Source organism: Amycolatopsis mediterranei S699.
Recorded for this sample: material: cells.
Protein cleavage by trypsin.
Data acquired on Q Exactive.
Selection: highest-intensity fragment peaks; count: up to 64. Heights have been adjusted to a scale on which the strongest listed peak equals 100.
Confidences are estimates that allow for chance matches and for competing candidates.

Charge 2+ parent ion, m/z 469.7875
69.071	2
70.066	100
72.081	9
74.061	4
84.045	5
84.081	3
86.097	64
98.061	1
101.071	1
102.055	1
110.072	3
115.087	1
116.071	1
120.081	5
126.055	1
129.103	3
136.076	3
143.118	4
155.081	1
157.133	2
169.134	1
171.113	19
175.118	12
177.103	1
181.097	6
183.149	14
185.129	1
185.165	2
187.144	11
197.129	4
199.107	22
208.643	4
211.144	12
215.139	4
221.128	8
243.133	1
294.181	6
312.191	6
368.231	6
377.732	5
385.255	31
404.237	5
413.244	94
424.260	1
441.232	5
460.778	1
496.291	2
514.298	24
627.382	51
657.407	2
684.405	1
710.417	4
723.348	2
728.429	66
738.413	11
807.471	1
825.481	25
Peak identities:
immonium P 70.066
immonium T 74.061
immonium E-H2O 84.045
immonium L/I 86.097
immonium E 102.055
internal-PT-CO 171.113
y1 175.118
internal-PT-H2O 181.097
a2 183.149
internal-TL-CO 187.144
internal-TL-H2O 197.129
internal-PT 199.107
b2 211.144
internal-TL 215.139
internal-LE 243.133
b3-H2O 294.181
b3 312.191
y3-NH3 368.231
y3 385.255
y7-H2O++ 404.237
y7++ 413.244
internal-PTLE 441.232
p-H2O++ 460.778
y4-H2O 496.291
y4 514.298
y5 627.382
y6-H2O 710.417
y6 728.429
y7-H2O 807.471
y7 825.481
Peptide: IPTLEPLR
Confidence: 99%
Calculated mass: 937.5597 Da
Mass error: +0.8 ppm
Share of listed intensity explained: 89%
Bond coverage: 6 of 7
Protein: Proteasome component (RAM_24920, A0A9R0NZG7)
Taxon: Amycolatopsis mediterranei
Neutral mass: 937.560 Da
Order not fixed by the main ion series: P6-L7